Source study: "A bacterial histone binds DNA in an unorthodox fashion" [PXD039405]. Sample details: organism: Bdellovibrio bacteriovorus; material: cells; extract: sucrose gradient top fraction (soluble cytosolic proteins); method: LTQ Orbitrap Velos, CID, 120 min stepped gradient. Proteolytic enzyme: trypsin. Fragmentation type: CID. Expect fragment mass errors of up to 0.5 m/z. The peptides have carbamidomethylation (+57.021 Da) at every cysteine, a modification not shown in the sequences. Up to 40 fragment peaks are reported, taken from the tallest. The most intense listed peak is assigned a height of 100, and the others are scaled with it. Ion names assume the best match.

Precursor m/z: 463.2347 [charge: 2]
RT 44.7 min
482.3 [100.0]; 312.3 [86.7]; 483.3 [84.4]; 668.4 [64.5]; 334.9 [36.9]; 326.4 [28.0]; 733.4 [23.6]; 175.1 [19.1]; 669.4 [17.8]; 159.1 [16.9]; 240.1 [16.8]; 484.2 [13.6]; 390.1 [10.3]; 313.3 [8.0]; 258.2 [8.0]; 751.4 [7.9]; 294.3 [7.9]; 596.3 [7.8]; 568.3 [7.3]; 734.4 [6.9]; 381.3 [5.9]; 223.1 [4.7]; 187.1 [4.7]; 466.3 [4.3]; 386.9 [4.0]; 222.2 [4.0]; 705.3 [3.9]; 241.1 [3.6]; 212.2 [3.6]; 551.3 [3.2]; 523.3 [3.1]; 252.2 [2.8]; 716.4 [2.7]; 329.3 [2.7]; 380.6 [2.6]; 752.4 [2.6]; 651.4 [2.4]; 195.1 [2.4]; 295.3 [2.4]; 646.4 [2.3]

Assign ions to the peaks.
159.1: Imm-W, 175.1: y1+, 240.1: b2-H2O+, 258.2: b2+, 294.3: y2-H2O+, 312.3: y2+, 334.9: y5++, 482.3: y4+, 596.3: b5-H2O+, 651.4: y5-NH3+, 668.4: y5+, 669.4: y5+ 13C, 733.4: b6-H2O+, 751.4: b6+, 752.4: b6+ 13C

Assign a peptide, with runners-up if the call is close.
EQWGIHR (95%)